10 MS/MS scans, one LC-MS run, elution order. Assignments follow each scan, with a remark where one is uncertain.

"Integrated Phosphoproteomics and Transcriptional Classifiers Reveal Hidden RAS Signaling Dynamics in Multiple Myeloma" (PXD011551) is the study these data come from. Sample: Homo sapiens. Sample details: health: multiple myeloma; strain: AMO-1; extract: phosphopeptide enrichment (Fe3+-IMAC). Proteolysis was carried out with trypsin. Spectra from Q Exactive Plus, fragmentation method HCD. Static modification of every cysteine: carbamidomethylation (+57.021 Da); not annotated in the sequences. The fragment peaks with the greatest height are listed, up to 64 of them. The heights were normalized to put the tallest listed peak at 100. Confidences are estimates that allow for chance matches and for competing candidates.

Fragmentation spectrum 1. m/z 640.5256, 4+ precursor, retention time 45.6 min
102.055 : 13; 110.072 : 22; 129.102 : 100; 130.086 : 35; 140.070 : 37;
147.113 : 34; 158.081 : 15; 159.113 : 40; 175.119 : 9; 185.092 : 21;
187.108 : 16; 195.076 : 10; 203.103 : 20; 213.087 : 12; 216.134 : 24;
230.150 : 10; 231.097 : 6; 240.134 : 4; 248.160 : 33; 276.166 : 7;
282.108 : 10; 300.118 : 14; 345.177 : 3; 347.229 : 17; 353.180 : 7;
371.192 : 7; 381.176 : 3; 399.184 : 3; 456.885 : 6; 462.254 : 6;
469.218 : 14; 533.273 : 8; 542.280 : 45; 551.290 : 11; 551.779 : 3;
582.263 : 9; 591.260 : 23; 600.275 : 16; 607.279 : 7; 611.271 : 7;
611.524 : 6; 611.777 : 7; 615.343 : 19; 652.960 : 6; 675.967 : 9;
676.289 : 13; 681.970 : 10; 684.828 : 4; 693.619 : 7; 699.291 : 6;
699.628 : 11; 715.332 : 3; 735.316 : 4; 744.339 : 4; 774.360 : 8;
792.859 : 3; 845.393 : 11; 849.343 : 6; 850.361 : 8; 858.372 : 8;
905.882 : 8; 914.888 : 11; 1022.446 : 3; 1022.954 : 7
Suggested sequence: ETSVSKEDTDHEEKAS[+79.9663]NEDVTK selected as M+1
Estimated probability: 98%
Not ruled out: nothing close
Assigned peaks: 102.055 (a1), 110.072 (immonium H), 129.102 (y1-18), 130.086 (y1-17), 147.113 (y1), 203.103 (a2), 213.087 (b2-18), 230.150 (y2-18), 231.097 (b2), 248.160 (y2), 300.118 (b3-18), 345.177 (int. SKE), 347.229 (y3), 399.184 (b4-18), 462.254 (y4), 684.828 (y12-98^2+), 744.339 (b7-17), 774.360 (y7-98), 792.859 (y14-98^2+), 845.393 (y8-98), 914.888 (y16-98^2+)

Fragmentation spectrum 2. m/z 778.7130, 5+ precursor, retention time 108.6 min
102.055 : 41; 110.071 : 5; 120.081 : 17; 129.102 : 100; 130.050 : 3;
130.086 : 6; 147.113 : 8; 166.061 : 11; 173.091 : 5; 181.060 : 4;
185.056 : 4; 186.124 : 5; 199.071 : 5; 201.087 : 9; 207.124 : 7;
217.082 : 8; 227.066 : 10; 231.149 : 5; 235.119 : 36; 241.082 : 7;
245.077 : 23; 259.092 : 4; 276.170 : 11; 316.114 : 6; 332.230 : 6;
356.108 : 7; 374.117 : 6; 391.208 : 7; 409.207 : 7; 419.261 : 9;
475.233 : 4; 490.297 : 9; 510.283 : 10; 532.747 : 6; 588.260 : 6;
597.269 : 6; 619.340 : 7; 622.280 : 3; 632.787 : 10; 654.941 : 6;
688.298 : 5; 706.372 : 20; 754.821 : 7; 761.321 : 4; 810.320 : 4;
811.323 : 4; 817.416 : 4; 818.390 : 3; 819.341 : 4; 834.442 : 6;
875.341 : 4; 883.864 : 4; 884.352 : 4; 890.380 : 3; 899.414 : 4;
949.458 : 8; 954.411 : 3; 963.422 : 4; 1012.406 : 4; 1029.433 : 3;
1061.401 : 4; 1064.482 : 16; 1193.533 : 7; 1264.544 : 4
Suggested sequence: FKPHPS[+79.9663]NMM[+15.9949]SKLS[+79.9663]SEDEEEDEAEDDQSEASGKK selected as M+2
Estimated probability: 20%
Not ruled out: FKPHPSNMM[+15.9949]S[+79.9663]KLS[+79.9663]SEDEEEDEAEDDQSEASGKK selected as M+2 (confidence 15%); FKPHPS[+79.9663]NMM[+15.9949]S[+79.9663]KLSSEDEEEDEAEDDQSEASGKK selected as M+2 (confidence 15%); FKPHPS[+79.9663]NMM[+15.9949]SKLSS[+79.9663]EDEEEDEAEDDQSEASGKK selected as M+2 (confidence 15%)
Assigned peaks (first sequence): 102.055 (immonium E), 110.071 (immonium H), 120.081 (immonium F), 129.102 (y1-18), 130.086 (y1-17), 147.113 (y1), 276.170 (b2), 316.114 (int. DEA), 332.230 (y3), 356.108 (int. EDE-18), 374.117 (int. EDE), 409.207 (y8-17^2+), 419.261 (y4), 475.233 (y9^2+), 490.297 (y5), 510.283 (b4), 532.747 (y10^2+), 588.260 (y11-18^2+), 597.269 (y11^2+), 619.340 (y6), 632.787 (y12^2+), 688.298 (y13-18^2+), 706.372 (y7), 754.821 (y14^2+), 819.341 (y15^2+), 883.864 (y16^2+), 890.380 (b15-98^2+), 949.458 (y9), 1061.401 (b17^2+), 1064.482 (y10), 1193.533 (y11)

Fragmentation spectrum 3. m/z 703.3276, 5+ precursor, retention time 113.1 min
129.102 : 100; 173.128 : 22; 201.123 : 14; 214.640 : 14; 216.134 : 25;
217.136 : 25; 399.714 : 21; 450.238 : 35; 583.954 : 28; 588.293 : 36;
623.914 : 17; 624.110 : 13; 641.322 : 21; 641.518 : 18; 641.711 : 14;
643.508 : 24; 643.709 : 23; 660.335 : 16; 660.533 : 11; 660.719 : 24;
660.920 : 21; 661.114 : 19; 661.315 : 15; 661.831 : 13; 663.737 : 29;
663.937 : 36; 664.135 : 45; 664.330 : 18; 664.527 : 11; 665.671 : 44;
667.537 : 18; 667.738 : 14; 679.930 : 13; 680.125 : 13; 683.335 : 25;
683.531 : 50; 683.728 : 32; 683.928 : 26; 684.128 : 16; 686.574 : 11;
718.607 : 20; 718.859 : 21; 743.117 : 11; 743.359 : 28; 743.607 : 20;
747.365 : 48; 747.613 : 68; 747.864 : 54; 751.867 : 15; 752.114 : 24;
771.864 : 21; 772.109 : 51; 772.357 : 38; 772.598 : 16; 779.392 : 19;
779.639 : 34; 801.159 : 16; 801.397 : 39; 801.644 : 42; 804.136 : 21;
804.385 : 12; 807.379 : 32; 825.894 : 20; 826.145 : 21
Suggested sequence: LSKDLDRPES[+79.9663]QS[+79.9663]PKRPPEDFETPSGERPR selected as M+2
Estimated probability: 55%
Not ruled out: LS[+79.9663]KDLDRPESQS[+79.9663]PKRPPEDFETPSGERPR selected as M+2 (confidence 25%); LS[+79.9663]KDLDRPES[+79.9663]QSPKRPPEDFETPSGERPR selected as M+2 (confidence 5%)
Assigned peaks (first sequence): 173.128 (a2), 201.123 (b2), 214.640 (y3^2+), 399.714 (y7^2+), 450.238 (y8^2+), 588.293 (y10^2+), 665.671 (y17^3+), 683.335 (p-98^5+), 683.531 (p-98^5+ isotope), 683.728 (p-98^5+ 2nd isotope), 683.928 (p-98^5+ 3rd isotope), 807.379 (y14^2+)

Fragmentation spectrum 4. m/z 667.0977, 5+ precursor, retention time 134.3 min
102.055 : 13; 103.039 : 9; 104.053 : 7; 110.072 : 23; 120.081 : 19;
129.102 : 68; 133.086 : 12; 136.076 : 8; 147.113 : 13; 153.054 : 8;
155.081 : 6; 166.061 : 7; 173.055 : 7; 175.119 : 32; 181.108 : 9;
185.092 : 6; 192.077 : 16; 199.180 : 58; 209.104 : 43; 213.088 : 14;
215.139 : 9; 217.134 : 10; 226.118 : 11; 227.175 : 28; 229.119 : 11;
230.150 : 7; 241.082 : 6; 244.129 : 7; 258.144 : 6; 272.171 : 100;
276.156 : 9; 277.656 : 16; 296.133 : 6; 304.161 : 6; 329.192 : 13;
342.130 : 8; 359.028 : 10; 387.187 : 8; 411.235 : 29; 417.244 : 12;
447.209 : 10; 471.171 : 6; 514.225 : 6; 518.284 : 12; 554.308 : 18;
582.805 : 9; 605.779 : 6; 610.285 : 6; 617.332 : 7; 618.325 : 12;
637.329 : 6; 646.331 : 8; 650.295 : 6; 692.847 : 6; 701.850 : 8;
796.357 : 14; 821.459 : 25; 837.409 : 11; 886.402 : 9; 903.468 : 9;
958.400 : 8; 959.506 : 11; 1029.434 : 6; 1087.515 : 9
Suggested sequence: AHSEKDQPPFGDSDDSVEADKSS[+79.9663]PGIHLER selected as M+1
Estimated probability: 55%
Not ruled out: AHSEKDQPPFGDSDDSVEADKS[+79.9663]SPGIHLER selected as M+1 (confidence 15%); AHSEKDQPPFGDSDDS[+79.9663]VEADKSSPGIHLER selected as M+1 (confidence 5%); AHSEKDQPPFGDS[+79.9663]DDSVEADKSSPGIHLER selected as M+1 (confidence 5%)
Assigned peaks (first sequence): 102.055 (immonium E), 110.072 (immonium H), 120.081 (immonium F), 175.119 (y1), 181.108 (a2), 209.104 (b2), 277.656 (y4^2+), 296.133 (b3), 304.161 (y2), 387.187 (int. SVEA), 411.235 (y7^2+), 417.244 (y3), 447.209 (b8^2+), 514.225 (int. PPFGD), 554.308 (y4), 646.331 (y12-98^2+), 650.295 (b6-18), 796.357 (b7), 821.459 (y7)

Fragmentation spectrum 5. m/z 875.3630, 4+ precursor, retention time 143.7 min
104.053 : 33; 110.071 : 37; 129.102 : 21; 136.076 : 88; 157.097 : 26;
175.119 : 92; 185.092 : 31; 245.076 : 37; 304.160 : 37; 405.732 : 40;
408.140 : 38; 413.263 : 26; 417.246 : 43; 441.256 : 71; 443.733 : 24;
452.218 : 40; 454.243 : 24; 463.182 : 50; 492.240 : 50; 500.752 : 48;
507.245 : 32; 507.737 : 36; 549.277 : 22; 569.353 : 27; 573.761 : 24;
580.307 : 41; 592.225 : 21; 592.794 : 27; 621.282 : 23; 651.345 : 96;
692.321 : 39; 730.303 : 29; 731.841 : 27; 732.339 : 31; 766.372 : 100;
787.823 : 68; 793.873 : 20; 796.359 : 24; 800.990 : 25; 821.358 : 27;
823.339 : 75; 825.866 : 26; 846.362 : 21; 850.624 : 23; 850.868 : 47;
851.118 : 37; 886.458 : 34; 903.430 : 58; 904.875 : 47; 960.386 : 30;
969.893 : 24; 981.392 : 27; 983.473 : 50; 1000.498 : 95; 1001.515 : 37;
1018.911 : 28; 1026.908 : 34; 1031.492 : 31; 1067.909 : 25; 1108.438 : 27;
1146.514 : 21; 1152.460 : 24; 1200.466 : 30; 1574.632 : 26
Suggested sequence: NRGLKEGMNPSYDEYADS[+79.9663]DEDQHDAYLER selected as M+1
Estimated probability: 99%
Not ruled out: nothing close
Assigned peaks: 104.053 (immonium M), 110.071 (immonium H), 136.076 (immonium Y), 157.097 (int. PS-28), 175.119 (y1), 185.092 (int. PS), 245.076 (int. DE), 304.160 (y2), 408.140 (int. YDE), 413.263 (a4), 417.246 (y3), 441.256 (b4), 443.733 (b8^2+), 452.218 (y7^2+), 463.182 (int. PSYD), 492.240 (b9-17^2+), 500.752 (b9^2+), 507.245 (y8-18^2+), 507.737 (y8-17^2+), 549.277 (b10^2+), 569.353 (b5), 573.761 (y9^2+), 580.307 (y4), 592.225 (int. PSYDE), 592.794 (b11^2+), 651.345 (y5), 730.303 (y12-98^2+), 731.841 (b13^2+), 732.339 (b13^2+ isotope), 766.372 (y6), 787.823 (y13-98^2+), 796.359 (b14^2+), 823.339 (y14-98^2+), 850.624 (p-98^4+), 850.868 (p-98^4+ isotope), 851.118 (p-98^4+ 2nd isotope), 886.458 (b8), 903.430 (y7), 904.875 (y15-98^2+), 983.473 (b9-17), 1000.498 (b9), 1026.908 (y17-98^2+), 1031.492 (y8), 1108.438 (b28^3+), 1146.514 (y9), 1200.466 (y20-98^2+), 1574.632 (y13-98)

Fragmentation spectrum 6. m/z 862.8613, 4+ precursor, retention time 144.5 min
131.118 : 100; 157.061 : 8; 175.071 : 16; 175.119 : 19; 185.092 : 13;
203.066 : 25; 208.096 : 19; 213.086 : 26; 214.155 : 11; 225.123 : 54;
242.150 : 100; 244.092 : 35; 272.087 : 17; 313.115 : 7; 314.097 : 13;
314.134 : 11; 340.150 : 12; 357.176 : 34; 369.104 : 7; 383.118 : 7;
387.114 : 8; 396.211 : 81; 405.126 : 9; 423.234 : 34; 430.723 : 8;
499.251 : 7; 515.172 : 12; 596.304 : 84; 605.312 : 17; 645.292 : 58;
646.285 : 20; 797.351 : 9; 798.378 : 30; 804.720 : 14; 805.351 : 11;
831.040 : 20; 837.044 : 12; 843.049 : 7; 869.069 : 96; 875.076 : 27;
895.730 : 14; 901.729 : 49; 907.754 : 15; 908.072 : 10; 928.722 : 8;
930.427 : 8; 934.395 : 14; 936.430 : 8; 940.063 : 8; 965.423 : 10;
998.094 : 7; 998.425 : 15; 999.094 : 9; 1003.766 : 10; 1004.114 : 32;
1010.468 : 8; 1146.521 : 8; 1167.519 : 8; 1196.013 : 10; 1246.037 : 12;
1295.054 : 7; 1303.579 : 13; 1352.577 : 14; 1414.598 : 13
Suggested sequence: LQDSSDPDTGSEEEGSSRLS[+79.9663]PPHS[+79.9663]PRDFTR selected as M+2
Estimated probability: 30%
Not ruled out: LQDSSDPDTGS[+79.9663]EEEGSSRLSPPHS[+79.9663]PRDFTR selected as M+2 (confidence 20%); LQDSSDPDTGSEEEGS[+79.9663]SRLSPPHS[+79.9663]PRDFTR selected as M+2 (confidence 10%); LQDSSDPDT[+79.9663]GSEEEGSSRLSPPHS[+79.9663]PRDFTR selected as M+2 (confidence 10%)
Assigned peaks (first sequence): 157.061 (int. SS-18), 175.071 (int. SS), 175.119 (y1), 185.092 (int. DP-28), 203.066 (int. DS), 213.086 (int. DP), 214.155 (a2), 225.123 (b2-17), 242.150 (b2), 244.092 (int. QD), 314.134 (int. PDT), 340.150 (b3-17), 357.176 (b3), 396.211 (y6^2+), 405.126 (int. DSSD), 423.234 (y3), 430.723 (y7-98^2+), 499.251 (y8-98^2+), 596.304 (y10-98^2+), 645.292 (y10^2+), 934.395 (y24^3+), 1196.013 (b23-98^2+), 1295.054 (y22^2+), 1303.579 (y23-98^2+)

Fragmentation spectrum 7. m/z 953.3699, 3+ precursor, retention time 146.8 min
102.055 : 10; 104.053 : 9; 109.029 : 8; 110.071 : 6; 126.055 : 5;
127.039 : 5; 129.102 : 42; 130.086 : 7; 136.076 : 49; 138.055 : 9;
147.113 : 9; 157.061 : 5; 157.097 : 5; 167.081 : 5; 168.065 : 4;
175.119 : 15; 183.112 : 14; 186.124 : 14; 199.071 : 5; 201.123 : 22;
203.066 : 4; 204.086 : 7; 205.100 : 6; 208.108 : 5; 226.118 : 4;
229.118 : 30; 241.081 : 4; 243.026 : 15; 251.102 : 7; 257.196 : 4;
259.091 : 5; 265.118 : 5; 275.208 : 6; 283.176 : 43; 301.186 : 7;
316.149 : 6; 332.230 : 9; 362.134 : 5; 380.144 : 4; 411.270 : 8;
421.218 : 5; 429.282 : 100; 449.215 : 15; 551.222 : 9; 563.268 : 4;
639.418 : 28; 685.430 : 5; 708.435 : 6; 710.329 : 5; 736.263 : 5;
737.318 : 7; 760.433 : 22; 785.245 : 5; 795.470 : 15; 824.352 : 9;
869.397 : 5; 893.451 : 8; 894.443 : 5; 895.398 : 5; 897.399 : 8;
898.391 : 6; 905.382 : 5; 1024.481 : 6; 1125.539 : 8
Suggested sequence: LDSSEMDHS[+79.9663]ENEDYTMSS[+79.9663]PLPGKK selected as M+1
Estimated probability: 45%
Not ruled out: LDSS[+79.9663]EMDHSENEDYTMSS[+79.9663]PLPGKK selected as M+1 (confidence 25%); LDSSEMDHS[+79.9663]EN[+0.9840]EDYTMSS[+79.9663]PLPGKK (confidence 10%); LDSSEMDHSENEDY[+79.9663]TMSS[+79.9663]PLPGKK selected as M+1 (confidence 10%)
Assigned peaks (first sequence): 102.055 (immonium E), 104.053 (immonium M), 110.071 (immonium H), 129.102 (y1-18), 130.086 (y1-17), 136.076 (immonium Y), 147.113 (y1), 186.124 (int. GK), 201.123 (a2), 203.066 (int. DS), 229.118 (b2), 257.196 (y2-18), 265.118 (int. YT), 275.208 (y2), 283.176 (int. PGK), 316.149 (b3), 332.230 (y3), 362.134 (int. DYT-18), 380.144 (int. DYT), 411.270 (y4-18), 429.282 (y4), 563.268 (y10^2+), 639.418 (y6), 708.435 (y7-98), 736.263 (b13-98^2+), 785.245 (b13^2+), 795.470 (y8-98), 893.451 (y8), 1024.481 (y9), 1125.539 (y10)

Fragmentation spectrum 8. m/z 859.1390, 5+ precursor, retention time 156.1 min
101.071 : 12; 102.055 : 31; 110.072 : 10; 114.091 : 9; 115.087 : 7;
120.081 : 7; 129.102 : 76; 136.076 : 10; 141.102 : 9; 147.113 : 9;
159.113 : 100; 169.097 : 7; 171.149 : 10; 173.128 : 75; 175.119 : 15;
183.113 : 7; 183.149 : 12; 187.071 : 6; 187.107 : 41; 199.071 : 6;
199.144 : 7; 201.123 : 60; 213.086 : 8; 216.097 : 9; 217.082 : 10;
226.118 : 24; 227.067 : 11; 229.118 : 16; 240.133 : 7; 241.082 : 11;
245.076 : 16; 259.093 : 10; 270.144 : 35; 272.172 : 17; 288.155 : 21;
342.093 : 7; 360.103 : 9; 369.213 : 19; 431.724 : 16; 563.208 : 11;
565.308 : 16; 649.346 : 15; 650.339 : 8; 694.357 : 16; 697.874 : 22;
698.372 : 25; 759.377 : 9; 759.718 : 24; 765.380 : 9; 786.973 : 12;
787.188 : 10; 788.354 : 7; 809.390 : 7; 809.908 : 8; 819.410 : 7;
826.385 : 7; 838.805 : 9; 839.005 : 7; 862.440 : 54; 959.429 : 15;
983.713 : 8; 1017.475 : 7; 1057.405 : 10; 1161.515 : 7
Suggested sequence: SVTVVEDDEDEDGDDLLHHHHGSHCS[+79.9663]SS[+79.9663]GDPAEYNLR selected as M+1
Estimated probability: 10%
Not ruled out: SVTVVEDDEDEDGDDLLHHHHGSHCS[+79.9663]S[+79.9663]SGDPAEYNLR selected as M+1 (confidence 10%); SVTVVEDDEDEDGDDLLHHHHGSHCSS[+79.9663]S[+79.9663]GDPAEYNLR selected as M+1 (confidence 10%); SVTVVEDDEDEDGDDLLHHHHGS[+79.9663]HCSSS[+79.9663]GDPAEYNLR selected as M+1 (confidence 10%)
Assigned peaks (first sequence): 102.055 (immonium E), 110.072 (immonium H), 136.076 (immonium Y), 159.113 (a2), 169.097 (b2-18), 175.119 (y1), 187.107 (b2), 270.144 (b3-18), 288.155 (b3), 342.093 (int. EDD-18), 360.103 (int. EDD), 369.213 (b4-18), 431.724 (y7^2+), 565.308 (y4), 694.357 (y5), 862.440 (y7)

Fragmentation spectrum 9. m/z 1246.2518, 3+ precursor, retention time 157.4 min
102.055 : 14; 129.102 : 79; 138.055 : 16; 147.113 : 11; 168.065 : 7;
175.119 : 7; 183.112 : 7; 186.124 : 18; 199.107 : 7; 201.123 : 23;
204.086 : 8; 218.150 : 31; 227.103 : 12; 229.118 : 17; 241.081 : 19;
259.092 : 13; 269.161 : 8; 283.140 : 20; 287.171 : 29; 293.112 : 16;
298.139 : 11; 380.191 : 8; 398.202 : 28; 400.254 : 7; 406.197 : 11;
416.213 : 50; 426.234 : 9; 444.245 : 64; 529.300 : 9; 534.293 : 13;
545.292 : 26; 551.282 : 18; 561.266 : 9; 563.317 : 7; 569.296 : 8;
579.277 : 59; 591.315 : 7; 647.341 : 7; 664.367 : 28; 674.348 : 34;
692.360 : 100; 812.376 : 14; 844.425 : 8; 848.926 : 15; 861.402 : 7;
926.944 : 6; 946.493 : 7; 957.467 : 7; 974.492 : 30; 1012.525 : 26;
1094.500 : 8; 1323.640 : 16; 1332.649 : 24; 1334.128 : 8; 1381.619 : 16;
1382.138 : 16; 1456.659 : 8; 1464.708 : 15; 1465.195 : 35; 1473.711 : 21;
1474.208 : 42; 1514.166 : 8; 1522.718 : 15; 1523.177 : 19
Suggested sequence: TGKEYIPGQPPLSQSSDSS[+79.9663]PTRNSEPAGLETPEAK selected as M+1
Estimated probability: 50%
Not ruled out: TGKEYIPGQPPLSQSSDS[+79.9663]SPTRNSEPAGLETPEAK selected as M+1 (confidence 15%); TGKEYIPGQPPLS[+79.9663]QSSDSSPTRNSEPAGLETPEAK selected as M+1 (confidence 5%); TGKEYIPGQPPLSQSS[+79.9663]DSSPTRNSEPAGLETPEAK selected as M+1 (confidence 5%)
Assigned peaks (first sequence): 102.055 (immonium E), 129.102 (y1-18), 147.113 (y1), 186.124 (int. GK), 199.107 (int. PT), 201.123 (y2-17), 218.150 (y2), 227.103 (int. EP), 269.161 (b3-18), 283.140 (int. PGQ), 287.171 (b3), 293.112 (int. EY), 298.139 (int. EPA), 380.191 (int. PGQP), 398.202 (b4-18), 406.197 (int. EYI), 416.213 (b4), 426.234 (y4-18), 444.245 (y4), 534.293 (int. KEYI), 545.292 (y5), 551.282 (a5), 561.266 (b5-18), 569.296 (int. PAGLET), 579.277 (b5), 664.367 (a6), 692.360 (b6), 848.926 (y16^2+), 946.493 (a9), 957.467 (b9-17), 974.492 (b9), 1012.525 (y10), 1332.649 (y26-98^2+), 1381.619 (y26^2+), 1473.711 (y29-98^2+), 1474.208 (y29-98^2+ isotope), 1514.166 (y29-17^2+)

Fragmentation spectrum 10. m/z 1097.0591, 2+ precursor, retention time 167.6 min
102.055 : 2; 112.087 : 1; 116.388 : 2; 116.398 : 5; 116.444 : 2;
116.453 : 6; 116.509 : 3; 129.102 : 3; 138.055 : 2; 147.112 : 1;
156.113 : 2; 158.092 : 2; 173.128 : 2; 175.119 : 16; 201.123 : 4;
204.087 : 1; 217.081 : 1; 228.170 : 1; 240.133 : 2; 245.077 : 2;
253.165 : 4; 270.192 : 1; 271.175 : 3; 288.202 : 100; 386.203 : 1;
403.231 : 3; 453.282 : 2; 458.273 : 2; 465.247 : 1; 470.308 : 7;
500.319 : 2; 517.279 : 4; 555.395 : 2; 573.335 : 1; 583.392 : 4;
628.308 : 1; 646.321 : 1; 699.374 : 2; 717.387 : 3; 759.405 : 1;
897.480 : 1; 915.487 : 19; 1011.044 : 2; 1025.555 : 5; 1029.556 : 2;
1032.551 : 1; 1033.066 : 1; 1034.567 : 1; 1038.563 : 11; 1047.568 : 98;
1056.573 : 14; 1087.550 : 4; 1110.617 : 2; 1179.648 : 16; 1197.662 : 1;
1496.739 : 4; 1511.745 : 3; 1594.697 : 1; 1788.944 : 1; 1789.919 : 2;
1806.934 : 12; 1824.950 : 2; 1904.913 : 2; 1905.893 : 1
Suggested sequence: TVIRLPSGSGAAS[+79.9663]PTGSAVDIR selected as M+1
Estimated probability: 90%
Not ruled out: nothing close
Assigned peaks: 112.087 (immonium R-17), 158.092 (y1-17), 173.128 (a2), 175.119 (y1), 201.123 (b2), 270.192 (y2-18), 271.175 (y2-17), 288.202 (y2), 386.203 (y3-17), 403.231 (y3), 453.282 (b4-17), 470.308 (b4), 555.395 (a5), 573.335 (y5), 583.392 (b5), 699.374 (y7-18), 717.387 (y7), 897.480 (y9-18), 915.487 (y9), 1047.568 (p-98^2+), 1087.550 (p-18^2+), 1110.617 (b12), 1179.648 (b13-98), 1511.745 (y17-98), 1806.934 (b20-98), 1904.913 (b20)